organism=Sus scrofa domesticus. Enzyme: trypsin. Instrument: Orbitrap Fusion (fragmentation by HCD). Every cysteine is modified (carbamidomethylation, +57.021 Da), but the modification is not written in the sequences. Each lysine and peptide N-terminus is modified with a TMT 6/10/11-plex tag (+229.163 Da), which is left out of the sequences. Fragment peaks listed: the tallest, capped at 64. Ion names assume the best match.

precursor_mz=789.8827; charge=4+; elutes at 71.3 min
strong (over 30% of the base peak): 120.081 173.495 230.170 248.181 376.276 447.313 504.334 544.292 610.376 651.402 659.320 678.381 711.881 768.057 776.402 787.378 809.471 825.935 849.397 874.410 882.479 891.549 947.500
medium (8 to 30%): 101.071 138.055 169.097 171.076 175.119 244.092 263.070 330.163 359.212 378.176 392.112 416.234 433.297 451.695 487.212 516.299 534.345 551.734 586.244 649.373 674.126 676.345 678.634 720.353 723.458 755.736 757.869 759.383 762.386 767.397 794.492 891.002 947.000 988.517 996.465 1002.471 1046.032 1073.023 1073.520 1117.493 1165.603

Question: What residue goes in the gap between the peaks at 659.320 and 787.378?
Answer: The step is 128.058; glutamine (Q) has residue mass 128.059 and matches it.

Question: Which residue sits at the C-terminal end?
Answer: K, lysine.

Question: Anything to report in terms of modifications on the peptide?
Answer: Yes, the peptide has oxidation on M9.

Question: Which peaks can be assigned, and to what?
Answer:
m/z 376.276: y1 +K
m/z 504.334: y2 +Q
m/z 651.402: y3 +F
m/z 809.471: y5 +GT
m/z 1165.603: y9
m/z 711.881: y11^2 +TR
m/z 776.402: y12^2 +E
m/z 825.935: y13^2 +V
m/z 882.479: y14^2 +L
m/z 947.000: y15^2 +E
m/z 359.212: b1 +E
m/z 416.234: b2 +G
m/z 544.292: b3 +Q
m/z 659.320: b4 +D
m/z 787.378: b5 +Q
m/z 874.410: b6 +S
m/z 1002.471: b7 +Q
m/z 1117.493: b8 +D
m/z 996.465: b15^2
m/z 767.397: y12-H2O^2
m/z 516.299: a3
m/z 759.383: a5
m/z 244.092: internal-QD
m/z 263.070: internal-DM(+15.99)
m/z 330.163: internal-VET
m/z 392.112: internal-DM(+15.99)E
m/z 101.071: immonium Q
m/z 120.081: immonium F
m/z 230.170: intact tag
m/z 947.500: y15^2 13C

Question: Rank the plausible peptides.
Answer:
1. EGQDQSQDM(+15.99)ELVETRPSGDGTFQK (firm, 99%)
Another precursor seems to contribute: HNNCM(+15.99)AECLTPAIYAK/3 at m/z 789.72, with y2 447.313, y3 610.376, y4 723.458, y5 794.492, y6 891.549